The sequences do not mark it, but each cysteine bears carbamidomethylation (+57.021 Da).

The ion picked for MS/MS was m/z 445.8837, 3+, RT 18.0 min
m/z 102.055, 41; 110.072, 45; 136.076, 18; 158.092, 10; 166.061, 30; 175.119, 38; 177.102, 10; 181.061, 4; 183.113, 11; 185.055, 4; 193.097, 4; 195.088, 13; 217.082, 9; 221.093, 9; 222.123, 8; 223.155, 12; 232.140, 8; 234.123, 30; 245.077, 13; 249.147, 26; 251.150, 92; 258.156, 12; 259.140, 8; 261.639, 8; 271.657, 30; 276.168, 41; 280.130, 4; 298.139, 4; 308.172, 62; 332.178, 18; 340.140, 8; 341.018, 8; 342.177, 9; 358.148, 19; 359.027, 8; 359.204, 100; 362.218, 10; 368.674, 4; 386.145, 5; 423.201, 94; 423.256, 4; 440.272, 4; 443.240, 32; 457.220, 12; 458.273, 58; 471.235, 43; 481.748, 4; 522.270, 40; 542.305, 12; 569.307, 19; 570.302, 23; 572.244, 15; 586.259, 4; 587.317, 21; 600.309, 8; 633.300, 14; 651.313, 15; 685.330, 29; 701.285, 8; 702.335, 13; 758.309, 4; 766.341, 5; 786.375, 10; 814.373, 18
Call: IHGYVDEVM(ox)TR (99%)
Calculated monoisotopic mass: 1334.6289 Da
Explained intensity: 75%
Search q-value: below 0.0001
Order not fixed by the main ion series: I1-H2
Matched peaks: 102.055 is imm(E); 110.072 is imm(H); 136.076 is imm(Y); 158.092 is y1-NH3; 175.119 is y1; 193.097 is internal GY-CO; 195.088 is internal HG; 217.082 is internal DE-CO; 221.093 is internal GY; 223.155 is a2; 245.077 is internal DE; 251.150 is b2; 258.156 is y2-H2O; 259.140 is y2-NH3; 261.639 is y4^2; 276.168 is y2; 308.172 is b3; 358.148 is internal HGY; 359.204 is y3-CH4SO; 423.201 is y3; 443.240 is a4; 457.220 is b8^2; 458.273 is y4-CH4SO; 471.235 is b4; 522.270 is y4; 542.305 is a5; 570.302 is b5; 587.317 is y5-CH4SO; 633.300 is y5-H2O; 651.313 is y5; 685.330 is b6; 766.341 is y6; 786.375 is a7; 814.373 is b7

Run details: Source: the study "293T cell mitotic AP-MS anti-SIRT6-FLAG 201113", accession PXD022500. The origin of the sample is Homo sapiens. Experimental condition: strain: HEK293T; material: cells; treatment: paclitaxel (mitotic arrest); time: mitosis; medium: DMEM with 10% fetal bovine serum; extract: anti-FLAG immunoprecipitation, in-gel digest. Enzyme: trypsin. Instrument: Q Exactive HF, HCD.